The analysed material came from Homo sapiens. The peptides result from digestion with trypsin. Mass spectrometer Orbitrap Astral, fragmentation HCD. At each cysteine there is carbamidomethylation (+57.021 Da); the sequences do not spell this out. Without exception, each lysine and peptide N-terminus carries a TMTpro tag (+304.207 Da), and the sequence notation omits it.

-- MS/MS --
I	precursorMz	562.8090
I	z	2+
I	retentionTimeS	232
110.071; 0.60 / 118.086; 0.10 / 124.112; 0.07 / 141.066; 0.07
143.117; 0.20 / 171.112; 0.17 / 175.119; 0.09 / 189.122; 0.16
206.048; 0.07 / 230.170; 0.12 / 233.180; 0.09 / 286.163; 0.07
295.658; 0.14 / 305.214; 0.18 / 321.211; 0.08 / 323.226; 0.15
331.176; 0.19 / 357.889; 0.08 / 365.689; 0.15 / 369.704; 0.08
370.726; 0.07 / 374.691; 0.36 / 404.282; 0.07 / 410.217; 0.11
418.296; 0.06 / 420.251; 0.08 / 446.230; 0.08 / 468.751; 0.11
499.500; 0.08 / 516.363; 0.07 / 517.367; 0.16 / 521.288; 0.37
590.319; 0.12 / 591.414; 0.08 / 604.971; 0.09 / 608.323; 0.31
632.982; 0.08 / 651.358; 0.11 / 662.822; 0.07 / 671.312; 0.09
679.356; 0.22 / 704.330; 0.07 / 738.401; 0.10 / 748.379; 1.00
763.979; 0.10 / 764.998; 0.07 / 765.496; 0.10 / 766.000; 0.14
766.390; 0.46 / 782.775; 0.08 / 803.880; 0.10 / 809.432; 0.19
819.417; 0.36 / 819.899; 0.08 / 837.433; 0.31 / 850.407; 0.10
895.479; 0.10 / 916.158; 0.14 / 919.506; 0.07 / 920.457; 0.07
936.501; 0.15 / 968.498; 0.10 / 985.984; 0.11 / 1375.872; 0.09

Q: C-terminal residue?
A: Valine, written V.

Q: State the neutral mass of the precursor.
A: That works out to 1123.603 Da: (m/z − 1.00728) × 2.

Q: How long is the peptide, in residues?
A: 9 residues.

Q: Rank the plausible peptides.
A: DTSASAVAV, probability 0.99

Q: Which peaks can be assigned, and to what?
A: 118.086 y(1), 189.122 y(2), 521.288 b(2), 608.323 b(3), 679.356 b(4), 766.390 b(5), 837.433 b(6), 936.501 b(7), 171.112 y(2)-18, 590.319 b(3)-18, 748.379 b(5)-18, 819.417 b(6)-18, 651.358 a(4), 809.432 a(6), 305.214 whole tag

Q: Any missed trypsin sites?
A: No, none.

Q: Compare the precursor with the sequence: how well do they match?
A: m/z (calc) = 562.8096; error = -1.0 ppm.